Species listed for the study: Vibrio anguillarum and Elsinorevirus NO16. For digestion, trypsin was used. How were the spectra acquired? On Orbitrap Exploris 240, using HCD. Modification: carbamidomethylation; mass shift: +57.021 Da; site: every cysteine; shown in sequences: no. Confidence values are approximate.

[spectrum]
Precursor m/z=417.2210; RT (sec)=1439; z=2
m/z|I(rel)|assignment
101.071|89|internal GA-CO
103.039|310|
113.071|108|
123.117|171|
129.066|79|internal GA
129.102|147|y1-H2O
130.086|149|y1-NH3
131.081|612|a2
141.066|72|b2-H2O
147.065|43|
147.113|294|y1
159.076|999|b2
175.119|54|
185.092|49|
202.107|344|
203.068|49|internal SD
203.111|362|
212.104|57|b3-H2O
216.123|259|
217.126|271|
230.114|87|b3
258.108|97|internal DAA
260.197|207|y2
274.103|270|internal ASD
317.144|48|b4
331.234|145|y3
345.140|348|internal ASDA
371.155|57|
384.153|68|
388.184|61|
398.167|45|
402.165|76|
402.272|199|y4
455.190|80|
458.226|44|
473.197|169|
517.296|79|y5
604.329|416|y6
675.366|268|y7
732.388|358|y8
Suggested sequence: TGASDAAIK
Assignment confidence: almost certain
Mods: none
Molecular formula: C34H60N10O14
Mass error: -1.9 ppm
Explained intensity: 66%
Backbone bonds with an ion: 8 of 8
Precursor neutral mass: 832.427 Da